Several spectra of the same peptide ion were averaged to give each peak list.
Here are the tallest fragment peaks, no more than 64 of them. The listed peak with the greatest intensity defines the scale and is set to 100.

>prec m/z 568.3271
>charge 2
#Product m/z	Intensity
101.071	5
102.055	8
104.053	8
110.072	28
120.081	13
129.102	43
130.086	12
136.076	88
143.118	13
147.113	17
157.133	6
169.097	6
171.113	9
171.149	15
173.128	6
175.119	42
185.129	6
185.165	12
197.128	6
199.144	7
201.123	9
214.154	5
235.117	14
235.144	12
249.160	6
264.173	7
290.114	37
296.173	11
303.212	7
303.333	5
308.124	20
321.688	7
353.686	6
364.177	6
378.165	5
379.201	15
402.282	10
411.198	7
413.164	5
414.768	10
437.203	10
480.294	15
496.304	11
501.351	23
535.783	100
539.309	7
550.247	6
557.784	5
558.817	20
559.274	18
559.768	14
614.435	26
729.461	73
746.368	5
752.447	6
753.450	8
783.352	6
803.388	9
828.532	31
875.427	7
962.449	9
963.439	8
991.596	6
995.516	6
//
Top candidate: GSYVDIVVKR, 99%
Calculated mass: 1134.6397 Da
Peaks accounted for: 136.076 imm. Y; 175.119 y1; 290.114 b3-H2O; 303.212 y2; 308.124 b3; 378.165 YVD internal; 402.282 y3; 414.768 y7 2+; 496.304 y8 2+; 501.351 y4; 614.435 y5; 729.461 y6; 828.532 y7; 991.596 y8

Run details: Sample origin: Escherichia coli. Spectra were acquired by HCD fragmentation.